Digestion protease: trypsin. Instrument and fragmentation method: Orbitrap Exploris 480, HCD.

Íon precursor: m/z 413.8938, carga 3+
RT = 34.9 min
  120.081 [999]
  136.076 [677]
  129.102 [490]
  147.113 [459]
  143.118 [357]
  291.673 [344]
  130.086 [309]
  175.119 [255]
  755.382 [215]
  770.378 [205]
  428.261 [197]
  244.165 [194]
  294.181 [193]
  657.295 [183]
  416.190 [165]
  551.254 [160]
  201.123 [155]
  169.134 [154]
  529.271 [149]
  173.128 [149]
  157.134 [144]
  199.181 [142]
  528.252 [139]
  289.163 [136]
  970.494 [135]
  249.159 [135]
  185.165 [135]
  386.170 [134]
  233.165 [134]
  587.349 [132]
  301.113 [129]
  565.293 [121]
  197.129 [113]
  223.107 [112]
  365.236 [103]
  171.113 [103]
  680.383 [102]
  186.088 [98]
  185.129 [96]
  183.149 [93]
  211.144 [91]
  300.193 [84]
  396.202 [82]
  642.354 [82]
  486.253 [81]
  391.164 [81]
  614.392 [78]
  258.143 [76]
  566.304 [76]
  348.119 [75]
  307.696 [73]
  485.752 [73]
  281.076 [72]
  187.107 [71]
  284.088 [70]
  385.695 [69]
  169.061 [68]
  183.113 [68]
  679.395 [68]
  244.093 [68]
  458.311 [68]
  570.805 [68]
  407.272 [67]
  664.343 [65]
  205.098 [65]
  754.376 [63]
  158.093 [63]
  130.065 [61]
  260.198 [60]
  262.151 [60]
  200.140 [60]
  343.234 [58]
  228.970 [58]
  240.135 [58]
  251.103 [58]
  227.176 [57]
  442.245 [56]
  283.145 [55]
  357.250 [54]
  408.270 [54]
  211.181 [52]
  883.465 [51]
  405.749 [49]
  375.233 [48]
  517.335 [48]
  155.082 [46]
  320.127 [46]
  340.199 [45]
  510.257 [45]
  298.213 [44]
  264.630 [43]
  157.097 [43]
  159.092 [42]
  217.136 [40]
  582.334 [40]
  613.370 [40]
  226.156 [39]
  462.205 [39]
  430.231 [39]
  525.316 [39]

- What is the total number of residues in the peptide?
  11 residues in total.

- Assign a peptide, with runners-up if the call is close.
  VGISLLEHESR, 99%

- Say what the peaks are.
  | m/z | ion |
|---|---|
| 175.119 | y_1 |
| 262.151 | y_2 |
| 528.252 | y_4 |
| 264.630 | y_4^2+ |
| 657.295 | y_5 |
| 770.378 | y_6 |
| 385.695 | y_6^2+ |
| 883.465 | y_7 |
| 970.494 | y_8 |
| 485.752 | y_8^2+ |
| 570.805 | y_10^2+ |
| 157.097 | b_2 |
| 158.093 | y_1-17 |
| 129.102 | a_2 |
| 486.253 | y_8^2+ isotope |